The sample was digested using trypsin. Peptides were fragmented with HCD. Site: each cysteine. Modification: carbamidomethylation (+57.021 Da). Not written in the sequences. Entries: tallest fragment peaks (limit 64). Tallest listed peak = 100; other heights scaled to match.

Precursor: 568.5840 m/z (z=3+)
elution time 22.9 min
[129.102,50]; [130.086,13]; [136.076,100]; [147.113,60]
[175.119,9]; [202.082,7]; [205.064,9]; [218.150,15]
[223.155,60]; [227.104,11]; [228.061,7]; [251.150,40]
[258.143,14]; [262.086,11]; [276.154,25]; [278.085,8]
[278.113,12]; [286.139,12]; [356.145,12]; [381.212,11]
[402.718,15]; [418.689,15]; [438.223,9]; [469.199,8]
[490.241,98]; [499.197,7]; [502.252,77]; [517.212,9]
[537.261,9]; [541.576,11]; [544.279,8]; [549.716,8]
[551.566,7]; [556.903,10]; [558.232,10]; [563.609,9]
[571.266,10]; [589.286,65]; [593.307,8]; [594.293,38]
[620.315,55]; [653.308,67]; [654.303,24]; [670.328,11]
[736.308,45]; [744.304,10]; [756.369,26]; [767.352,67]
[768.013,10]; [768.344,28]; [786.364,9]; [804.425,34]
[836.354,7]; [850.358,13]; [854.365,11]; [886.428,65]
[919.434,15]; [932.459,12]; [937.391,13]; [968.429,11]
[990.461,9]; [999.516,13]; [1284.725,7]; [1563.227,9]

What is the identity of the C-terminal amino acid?
Lysine (K)

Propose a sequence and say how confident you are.
RFGEYNSNM(ox)SPEEK
Reliability: high

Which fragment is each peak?
y1-H2O: 129.102
y1-NH3: 130.086
Y immonium: 136.076
y1: 147.113
internal NS: 202.082
internal PE: 227.104
y2-H2O: 258.143
internal NM(ox): 262.086
y2: 276.154
internal YN: 278.113
y5-H2O++: 286.139
internal PEE: 356.145
b7-H2O++: 418.689
y8++: 469.199
b4: 490.241
y4: 502.252
y9-H2O++: 517.212
b9-NH3++: 549.716
b9++: 558.232
y5-H2O: 571.266
y5: 589.286
b5: 653.308
y6: 736.308
b6: 767.352
y7-CH4SO: 786.364
b7-H2O: 836.354
y7: 850.358
b7: 854.365
y8: 937.391
b8: 968.429